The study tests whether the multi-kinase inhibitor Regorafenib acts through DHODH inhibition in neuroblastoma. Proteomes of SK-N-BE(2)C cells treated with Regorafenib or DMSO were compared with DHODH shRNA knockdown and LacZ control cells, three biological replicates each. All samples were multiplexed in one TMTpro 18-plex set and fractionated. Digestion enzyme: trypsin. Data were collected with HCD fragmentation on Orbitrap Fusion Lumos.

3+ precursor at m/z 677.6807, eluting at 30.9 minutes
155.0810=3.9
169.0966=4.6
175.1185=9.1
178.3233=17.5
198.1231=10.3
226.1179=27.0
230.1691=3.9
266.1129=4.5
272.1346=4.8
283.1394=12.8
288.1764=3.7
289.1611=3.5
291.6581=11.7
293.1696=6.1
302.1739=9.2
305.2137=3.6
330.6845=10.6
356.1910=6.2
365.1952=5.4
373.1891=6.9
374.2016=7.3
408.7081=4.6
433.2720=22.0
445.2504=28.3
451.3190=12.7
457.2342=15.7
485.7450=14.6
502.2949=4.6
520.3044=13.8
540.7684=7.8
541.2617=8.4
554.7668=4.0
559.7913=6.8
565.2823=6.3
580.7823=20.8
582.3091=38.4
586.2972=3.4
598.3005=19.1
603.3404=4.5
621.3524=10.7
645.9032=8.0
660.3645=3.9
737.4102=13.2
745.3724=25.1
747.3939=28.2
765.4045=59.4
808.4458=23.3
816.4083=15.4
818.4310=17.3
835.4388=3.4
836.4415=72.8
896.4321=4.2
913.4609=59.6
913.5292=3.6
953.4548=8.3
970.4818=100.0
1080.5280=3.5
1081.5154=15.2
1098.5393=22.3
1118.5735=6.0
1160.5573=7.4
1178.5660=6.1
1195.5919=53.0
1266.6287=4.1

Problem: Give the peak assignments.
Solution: 175.1185 y(1); 289.1611 y(2); 445.2504 y(4); 582.3091 y(5); 291.6581 y(5)++; 745.3724 y(6); 373.1891 y(6)++; 816.4083 y(7); 408.7081 y(7)++; 913.4609 y(8); 457.2342 y(8)++; 970.4818 y(9); 485.7450 y(9)++; 1098.5393 y(10); 1195.5919 y(11); 598.3005 y(11)++; 1266.6287 y(12); 433.2720 b(1); 520.3044 b(2); 621.3524 b(3); 765.4045 b(5); 836.4415 b(6); 1118.5735 b(9); 272.1346 y(2)-NH3; 565.2823 y(5)-NH3; 896.4321 y(8)-NH3; 953.4548 y(9)-NH3; 1081.5154 y(10)-NH3; 541.2617 y(10)-NH3++; 1178.5660 y(11)-NH3; 502.2949 b(2)-H2O; 603.3404 b(3)-H2O; 660.3645 b(4)-H2O; 747.3939 b(5)-H2O; 818.4310 b(6)-H2O; 737.4102 a(5); 808.4458 a(6); 155.0810 int GP; 169.0966 int AP; 198.1231 int PQ-CO; 226.1179 int PQ; 283.1394 int PQG; 305.2137 whole tag

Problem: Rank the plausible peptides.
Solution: [+304.2071]-QSTGSAPQGPAYHGVNR
Confidence in the match: 0.99

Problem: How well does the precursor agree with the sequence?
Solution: We calculate m/z 677.6824, so the error is -2.5 ppm.

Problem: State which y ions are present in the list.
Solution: y1, y2, y4, y5, y6, y7, y8, y9, y10, y11 and y12.

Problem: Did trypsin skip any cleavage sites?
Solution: No missed sites.